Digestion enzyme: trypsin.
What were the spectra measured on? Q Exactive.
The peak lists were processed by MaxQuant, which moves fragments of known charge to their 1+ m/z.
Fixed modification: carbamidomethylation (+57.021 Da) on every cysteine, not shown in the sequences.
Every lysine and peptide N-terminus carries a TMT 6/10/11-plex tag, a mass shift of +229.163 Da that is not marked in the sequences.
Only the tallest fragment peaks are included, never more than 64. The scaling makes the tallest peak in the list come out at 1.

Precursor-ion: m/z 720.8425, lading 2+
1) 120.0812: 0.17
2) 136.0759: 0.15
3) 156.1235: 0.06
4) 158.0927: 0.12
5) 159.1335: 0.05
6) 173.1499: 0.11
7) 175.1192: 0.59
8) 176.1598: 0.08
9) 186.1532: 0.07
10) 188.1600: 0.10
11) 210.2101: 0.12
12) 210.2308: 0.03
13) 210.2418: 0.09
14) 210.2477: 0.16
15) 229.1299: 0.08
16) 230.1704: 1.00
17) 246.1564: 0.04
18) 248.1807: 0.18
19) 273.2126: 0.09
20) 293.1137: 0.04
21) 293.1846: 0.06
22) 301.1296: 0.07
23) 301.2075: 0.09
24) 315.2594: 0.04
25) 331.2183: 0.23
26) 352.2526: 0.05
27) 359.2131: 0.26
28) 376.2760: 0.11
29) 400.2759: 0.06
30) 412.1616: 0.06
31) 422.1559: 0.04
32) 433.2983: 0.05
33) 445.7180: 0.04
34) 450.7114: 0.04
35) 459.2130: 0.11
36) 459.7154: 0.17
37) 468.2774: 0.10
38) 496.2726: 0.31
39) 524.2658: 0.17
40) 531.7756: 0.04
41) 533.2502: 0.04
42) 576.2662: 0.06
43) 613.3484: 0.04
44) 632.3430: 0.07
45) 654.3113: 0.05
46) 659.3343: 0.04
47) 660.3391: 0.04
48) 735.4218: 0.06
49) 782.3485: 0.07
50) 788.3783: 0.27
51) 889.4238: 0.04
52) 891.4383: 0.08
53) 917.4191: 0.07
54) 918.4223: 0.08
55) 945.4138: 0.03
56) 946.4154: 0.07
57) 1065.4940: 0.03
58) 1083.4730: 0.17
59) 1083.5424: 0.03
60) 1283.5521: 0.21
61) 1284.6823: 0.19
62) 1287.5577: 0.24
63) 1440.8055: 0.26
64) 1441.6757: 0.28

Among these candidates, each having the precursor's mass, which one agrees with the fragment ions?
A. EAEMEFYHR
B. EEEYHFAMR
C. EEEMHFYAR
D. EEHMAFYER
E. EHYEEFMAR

Answer: E, EHYEEFMAR. The matched b and y ions number 2 for A, 5 for B, 3 for C, 2 for D and 11 for E.

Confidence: 0.99
Ions assigned:
imm F	120.0812
imm Y	136.0759
y(1)-NH3	158.0927
y(1)	175.1192
y(2)-NH3	229.1299
cleaved tag	230.1704
y(2)	246.1564
a(1)	331.2183
b(1)	359.2131
internal-YEE	422.1559
b(5)++	459.2130
a(2)	468.2774
b(2)	496.2726
y(4)	524.2658
b(3)	659.3343
y(6)	782.3485
b(4)	788.3783
a(5)	889.4238
b(5)	917.4191
b(5) isotope	918.4223
y(7)	945.4138